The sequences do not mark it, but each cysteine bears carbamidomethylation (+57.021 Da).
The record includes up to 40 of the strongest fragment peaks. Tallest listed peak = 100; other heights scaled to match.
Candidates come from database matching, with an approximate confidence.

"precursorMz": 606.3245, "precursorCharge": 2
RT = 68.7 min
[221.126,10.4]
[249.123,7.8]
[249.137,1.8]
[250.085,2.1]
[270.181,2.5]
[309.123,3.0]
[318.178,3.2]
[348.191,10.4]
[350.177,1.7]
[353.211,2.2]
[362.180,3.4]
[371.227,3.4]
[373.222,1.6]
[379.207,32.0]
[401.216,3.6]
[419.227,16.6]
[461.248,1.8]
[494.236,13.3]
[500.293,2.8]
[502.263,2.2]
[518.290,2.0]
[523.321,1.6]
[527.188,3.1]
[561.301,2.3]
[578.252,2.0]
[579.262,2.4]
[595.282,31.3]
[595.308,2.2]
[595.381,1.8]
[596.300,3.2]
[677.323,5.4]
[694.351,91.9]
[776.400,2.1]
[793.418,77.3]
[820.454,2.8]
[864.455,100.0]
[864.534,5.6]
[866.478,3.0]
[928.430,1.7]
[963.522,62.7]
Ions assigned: y3 = 379.207; y4 = 494.236; y5 = 595.282; y6 = 694.351; y7 = 793.418; y8 = 864.455; y9 = 963.522; b2 = 249.123; b3 = 348.191; b4 = 419.227; b5 = 518.290; y3-17 = 362.180; y5-17 = 578.252; y6-17 = 677.323; b4-18 = 401.216; a2 = 221.126; internal VAV = 270.181; internal FVA = 318.178; internal AVVT = 371.227
First choice: TFVAVVTDFGR
Confidence: 0.99
Chemical formula: C56H86N14O16
Theoretical neutral mass: 1210.6346 Da
Error: -0.1 ppm
Cleavages seen: 7 of 10
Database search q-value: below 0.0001
Measured neutral mass: 1210.634 Da

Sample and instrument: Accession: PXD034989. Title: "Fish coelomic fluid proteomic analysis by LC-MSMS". Whole fluids stacked on NuPAGE gel and in-gel trypsin digested; HPLC fractions digested in solution. nanoLC on Aurora C18 column with 120 min (fluids) or 40 min (fractions) gradient, timsTOF Pro PASEF DDA. Protease for the digest: trypsin. The data come from timsTOF Pro.